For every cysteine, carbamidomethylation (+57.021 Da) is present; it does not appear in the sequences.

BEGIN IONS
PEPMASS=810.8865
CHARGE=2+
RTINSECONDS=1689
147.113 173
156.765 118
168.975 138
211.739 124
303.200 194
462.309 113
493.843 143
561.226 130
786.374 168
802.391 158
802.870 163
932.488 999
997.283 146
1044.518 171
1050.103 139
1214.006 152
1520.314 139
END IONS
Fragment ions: 147.113 -> y1, 303.200 -> y3, 932.488 -> y9, 561.226 -> b7
Suggested sequence: SGSSGGQQPSGMKEGVK, probability 90%
Molecular formula: C64H109N21O26S
Share of listed intensity explained: 44%
Bond coverage: 4 of 16
Organism: Homo sapiens
Order taken from the database: S1-Q7, P9-E14, G15-V16

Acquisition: Organisms in this study: Homo sapiens and Mus musculus. Proteins were subjected to digestion with trypsin. The mass spectrometer used for acquisition was Q Exactive.